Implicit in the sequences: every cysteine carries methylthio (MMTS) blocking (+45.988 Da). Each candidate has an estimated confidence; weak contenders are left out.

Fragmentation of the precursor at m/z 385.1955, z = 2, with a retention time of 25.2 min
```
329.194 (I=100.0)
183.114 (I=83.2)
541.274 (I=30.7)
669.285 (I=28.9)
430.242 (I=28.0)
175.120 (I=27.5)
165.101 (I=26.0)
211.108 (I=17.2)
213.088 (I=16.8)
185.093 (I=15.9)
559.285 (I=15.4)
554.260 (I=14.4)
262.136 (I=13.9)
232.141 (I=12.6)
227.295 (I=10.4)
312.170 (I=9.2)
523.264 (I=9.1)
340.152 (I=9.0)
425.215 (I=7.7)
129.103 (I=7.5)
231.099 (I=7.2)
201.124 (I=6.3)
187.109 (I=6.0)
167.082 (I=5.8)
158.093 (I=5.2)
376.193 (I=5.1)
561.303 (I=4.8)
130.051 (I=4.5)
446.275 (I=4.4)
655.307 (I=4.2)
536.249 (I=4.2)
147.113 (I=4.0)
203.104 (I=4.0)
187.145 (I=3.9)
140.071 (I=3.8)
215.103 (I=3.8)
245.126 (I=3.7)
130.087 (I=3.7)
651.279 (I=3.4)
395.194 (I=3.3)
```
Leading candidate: (-18.01)-EVETPGR - 75%
Annotation: y3 329.194 | a2 183.114 | y5-H2O 541.274 | y4 430.242 | y1 175.120 | b2 211.108 | int(ET-H2O) 213.088 | y5 559.285 | y2 232.141 | y3-NH3 312.170 | b3 340.152 | int(ET) 231.099 | y1-NH3 158.093 | precursor-H2O 2+ 376.193 | int(ET-CO) 203.104

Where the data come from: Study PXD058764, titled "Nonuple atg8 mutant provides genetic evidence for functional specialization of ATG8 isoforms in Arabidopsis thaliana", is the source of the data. The sample was sourced from Arabidopsis thaliana. Sample conditions: strain: Col-0; material: seedlings, 7-day-old; extract: streptavidin pull-down of biotinylated proteins, on-bead trypsin digest. Protein cleavage by trypsin. Data were collected with HCD fragmentation on Orbitrap Exploris 480.